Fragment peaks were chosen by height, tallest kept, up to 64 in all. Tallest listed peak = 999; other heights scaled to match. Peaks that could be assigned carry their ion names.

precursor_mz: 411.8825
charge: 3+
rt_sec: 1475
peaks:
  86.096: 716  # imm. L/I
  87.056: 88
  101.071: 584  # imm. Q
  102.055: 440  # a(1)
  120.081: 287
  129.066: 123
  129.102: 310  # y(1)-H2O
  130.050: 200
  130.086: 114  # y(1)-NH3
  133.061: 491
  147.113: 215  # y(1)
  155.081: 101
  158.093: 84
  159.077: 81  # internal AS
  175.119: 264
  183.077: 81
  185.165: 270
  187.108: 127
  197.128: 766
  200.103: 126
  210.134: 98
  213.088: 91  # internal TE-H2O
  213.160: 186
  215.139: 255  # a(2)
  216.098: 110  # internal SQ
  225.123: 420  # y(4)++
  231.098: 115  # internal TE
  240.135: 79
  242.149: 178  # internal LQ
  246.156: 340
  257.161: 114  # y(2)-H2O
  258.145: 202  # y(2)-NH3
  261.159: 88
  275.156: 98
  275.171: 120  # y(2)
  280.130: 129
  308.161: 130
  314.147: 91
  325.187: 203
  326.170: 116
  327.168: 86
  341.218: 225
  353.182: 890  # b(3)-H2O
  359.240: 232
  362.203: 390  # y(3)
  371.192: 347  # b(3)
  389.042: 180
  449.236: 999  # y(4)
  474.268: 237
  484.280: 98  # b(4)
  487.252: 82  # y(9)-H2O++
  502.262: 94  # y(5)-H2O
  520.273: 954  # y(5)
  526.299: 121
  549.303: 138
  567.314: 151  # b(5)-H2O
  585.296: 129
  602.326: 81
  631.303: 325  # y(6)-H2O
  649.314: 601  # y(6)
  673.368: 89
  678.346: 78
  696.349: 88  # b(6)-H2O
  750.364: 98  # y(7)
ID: ELQLTEASSQK - 0.99
Formula: C51H88N14O21 | Theoretical neutral mass: 1232.6248 Da | Cleavages seen: 8 of 10 | Protein: Mitotic chromosome and X-chromosome-associated protein mix-1 (mix-1, Q09591) | Residues: 716-726 | Observed mass: 1232.626 Da | Residues the ladder does not order: E1-Q3

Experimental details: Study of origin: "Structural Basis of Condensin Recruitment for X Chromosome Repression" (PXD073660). Sample from Caenorhabditis elegans. Conditions of this sample: treatment: BS3 cross-linking; dose: 0.5 mM BS3; extract: in-gel trypsin digest of cross-linked bands. The enzyme used for digestion was trypsin. MS used: Orbitrap Ascend.